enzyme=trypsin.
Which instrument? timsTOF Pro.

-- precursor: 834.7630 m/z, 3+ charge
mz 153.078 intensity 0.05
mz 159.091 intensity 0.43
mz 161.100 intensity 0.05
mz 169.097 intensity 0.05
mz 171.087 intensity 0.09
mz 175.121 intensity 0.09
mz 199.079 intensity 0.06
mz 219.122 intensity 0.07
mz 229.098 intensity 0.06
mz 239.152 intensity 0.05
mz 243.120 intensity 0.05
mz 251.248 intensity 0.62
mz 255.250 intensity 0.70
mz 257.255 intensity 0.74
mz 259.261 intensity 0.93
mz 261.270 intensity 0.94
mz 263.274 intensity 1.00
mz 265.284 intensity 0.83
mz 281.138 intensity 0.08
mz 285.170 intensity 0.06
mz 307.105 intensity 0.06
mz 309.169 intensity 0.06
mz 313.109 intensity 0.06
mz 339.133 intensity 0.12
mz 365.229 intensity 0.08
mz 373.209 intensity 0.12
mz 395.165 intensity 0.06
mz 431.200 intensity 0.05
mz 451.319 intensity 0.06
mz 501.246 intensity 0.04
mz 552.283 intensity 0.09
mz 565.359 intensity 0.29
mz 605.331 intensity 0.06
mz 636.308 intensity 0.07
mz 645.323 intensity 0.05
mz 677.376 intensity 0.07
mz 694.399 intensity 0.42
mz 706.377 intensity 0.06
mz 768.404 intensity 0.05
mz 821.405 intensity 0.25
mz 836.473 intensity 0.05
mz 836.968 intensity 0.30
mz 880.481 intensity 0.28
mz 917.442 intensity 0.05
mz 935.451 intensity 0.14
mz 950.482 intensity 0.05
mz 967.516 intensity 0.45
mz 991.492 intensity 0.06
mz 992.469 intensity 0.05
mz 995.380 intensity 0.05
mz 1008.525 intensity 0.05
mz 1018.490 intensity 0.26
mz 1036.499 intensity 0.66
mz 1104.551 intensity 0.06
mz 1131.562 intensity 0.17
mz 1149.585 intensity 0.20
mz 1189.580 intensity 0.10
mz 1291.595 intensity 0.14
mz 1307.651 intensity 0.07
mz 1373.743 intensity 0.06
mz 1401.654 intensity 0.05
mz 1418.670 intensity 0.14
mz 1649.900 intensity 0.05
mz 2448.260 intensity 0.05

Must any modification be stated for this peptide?
Yes; a TMTpro tag on the N-terminus and a TMTpro tag on K16.

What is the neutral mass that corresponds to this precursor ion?
Neutral mass = 3 × (m/z − 1.00728) = 2501.267 Da.

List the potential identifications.
1. (+304.21)-WNTDNTLGTEVSWENK(+304.21) (99%)

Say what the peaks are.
{"159.091": "W immonium", "373.209": "internal TLGT", "451.319": "y1", "565.359": "y2", "605.331": "b2", "677.376": "y3-NH3", "694.399": "y3", "706.377": "b3", "821.405": "b4", "880.481": "y4", "917.442": "b5-H2O", "935.451": "b5", "950.482": "y5-NH3", "967.516": "y5", "1018.490": "b6-H2O", "1036.499": "b6", "1131.562": "b7-H2O", "1149.585": "b7", "1189.580": "b8-NH3", "1307.651": "b9", "1418.670": "b10-H2O"}